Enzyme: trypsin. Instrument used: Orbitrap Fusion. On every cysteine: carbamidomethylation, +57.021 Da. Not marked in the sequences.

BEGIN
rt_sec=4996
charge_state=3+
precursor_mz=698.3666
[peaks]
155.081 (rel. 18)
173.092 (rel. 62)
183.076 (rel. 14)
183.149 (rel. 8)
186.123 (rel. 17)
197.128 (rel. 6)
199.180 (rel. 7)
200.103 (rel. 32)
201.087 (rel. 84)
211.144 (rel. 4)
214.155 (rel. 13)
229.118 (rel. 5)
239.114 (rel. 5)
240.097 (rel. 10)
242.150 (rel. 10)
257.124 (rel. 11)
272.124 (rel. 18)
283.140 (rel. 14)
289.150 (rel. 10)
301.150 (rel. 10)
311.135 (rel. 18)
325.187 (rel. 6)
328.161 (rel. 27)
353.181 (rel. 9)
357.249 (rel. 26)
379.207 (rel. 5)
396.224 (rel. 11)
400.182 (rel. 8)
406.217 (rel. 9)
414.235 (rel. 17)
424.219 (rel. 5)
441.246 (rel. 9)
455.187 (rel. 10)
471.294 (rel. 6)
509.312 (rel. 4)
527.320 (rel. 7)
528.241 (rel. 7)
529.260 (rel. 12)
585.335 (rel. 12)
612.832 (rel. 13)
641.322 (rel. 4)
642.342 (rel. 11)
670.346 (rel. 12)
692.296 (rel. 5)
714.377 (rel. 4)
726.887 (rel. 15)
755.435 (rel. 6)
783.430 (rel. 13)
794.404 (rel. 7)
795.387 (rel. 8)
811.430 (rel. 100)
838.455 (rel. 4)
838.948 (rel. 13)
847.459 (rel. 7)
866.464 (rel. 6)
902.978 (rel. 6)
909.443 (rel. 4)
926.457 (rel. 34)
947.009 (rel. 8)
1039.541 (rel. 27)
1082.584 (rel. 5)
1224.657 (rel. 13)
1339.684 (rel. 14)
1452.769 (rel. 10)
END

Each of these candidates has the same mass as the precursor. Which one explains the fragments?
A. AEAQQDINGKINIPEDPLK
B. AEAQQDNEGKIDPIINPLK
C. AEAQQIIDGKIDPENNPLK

Candidate C, AEAQQIIDGKIDPENNPLK. Matched b and y fragment ions: 8 for A, 9 for B and 22 for C.

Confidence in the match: 99%
Annotated peaks:
* 357.249 = y3
* 471.294 = y4
* 585.335 = y5
* 714.377 = y6
* 811.430 = y7
* 406.217 = y7++
* 1039.541 = y9
* 1224.657 = y11
* 612.832 = y11++
* 1339.684 = y12
* 670.346 = y12++
* 1452.769 = y13
* 726.887 = y13++
* 783.430 = y14++
* 847.459 = y15++
* 947.009 = y17++
* 201.087 = b2
* 272.124 = b3
* 400.182 = b4
* 528.241 = b5
* 641.322 = b6
* 926.457 = b9
* 794.404 = y7-NH3
* 838.455 = y15-H2O++
* 838.948 = y15-NH3++
* 902.978 = y16-NH3++
* 183.076 = b2-H2O
* 173.092 = a2
* 183.149 = int. PL-CO
* 186.123 = int. GK
* 200.103 = int. AQ
* 211.144 = int. PL
* 214.155 = int. QI-CO
* 229.118 = int. ID
* 242.150 = int. QI
* 257.124 = int. QQ
* 301.150 = int. DGK
* 325.187 = int. NPL
* 328.161 = int. AQQ
* 414.235 = int. IDGK
* 441.246 = int. AQQI
* 455.187 = int. PENN